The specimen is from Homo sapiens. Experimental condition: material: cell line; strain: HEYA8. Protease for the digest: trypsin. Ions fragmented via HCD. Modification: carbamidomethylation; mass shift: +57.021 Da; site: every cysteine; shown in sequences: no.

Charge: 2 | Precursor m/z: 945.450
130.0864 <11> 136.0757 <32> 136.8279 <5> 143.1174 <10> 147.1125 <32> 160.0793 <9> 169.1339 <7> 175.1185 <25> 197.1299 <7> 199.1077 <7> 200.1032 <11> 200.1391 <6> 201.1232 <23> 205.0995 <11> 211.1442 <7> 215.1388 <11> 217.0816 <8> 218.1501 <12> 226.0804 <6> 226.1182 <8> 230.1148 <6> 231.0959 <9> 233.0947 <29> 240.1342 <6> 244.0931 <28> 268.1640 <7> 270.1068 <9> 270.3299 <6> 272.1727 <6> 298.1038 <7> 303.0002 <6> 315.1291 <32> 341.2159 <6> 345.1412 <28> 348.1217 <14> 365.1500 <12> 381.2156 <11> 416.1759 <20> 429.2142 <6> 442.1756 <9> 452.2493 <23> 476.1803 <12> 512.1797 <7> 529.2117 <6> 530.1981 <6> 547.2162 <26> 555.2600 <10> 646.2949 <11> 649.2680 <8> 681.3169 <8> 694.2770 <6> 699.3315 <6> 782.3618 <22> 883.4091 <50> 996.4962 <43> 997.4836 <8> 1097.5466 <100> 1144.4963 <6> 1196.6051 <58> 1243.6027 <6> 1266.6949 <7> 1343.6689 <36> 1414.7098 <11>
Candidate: MTDQAFVTLTTNDAYAK
Conf.: firm
PTMs: none
Theoretical neutral mass: 1888.8877 Da
Share of listed intensity explained: 75%
Bonds covered: 14 of 16
Protein: Glycogenin-1 (GYG1, P46976)
Taxon: Homo sapiens
Measured neutral mass: 1888.885 Da
Order taken from the database: M1-T2, N12-D13
What each peak is: y1 = 147.1125 | y2 = 218.1501 | y3 = 381.2156 | y4 = 452.2493 | y6 = 681.3169 | y7 = 782.3618 | y8 = 883.4091 | y9 = 996.4962 | y10 = 1097.5466 | y11 = 1196.6051 | y12 = 1343.6689 | y13 = 1414.7098 | b2 = 233.0947 | b3 = 348.1217 | b4 = 476.1803 | b5 = 547.2162 | b6 = 694.2770 | y1-NH3 = 130.0864 | y2-H2O = 200.1391 | y2-NH3 = 201.1232 | b5-H2O = 529.2117 | b5-NH3 = 530.1981 | a2 = 205.0995 | internal TL-H2O = 197.1299 | internal QA = 200.1032 | internal TL = 215.1388 | internal TD = 217.0816 | internal DQ = 244.0931 | internal DQA = 315.1291 | internal TDQ = 345.1412 | internal TDQA = 416.1759 | Imm-Y = 136.0757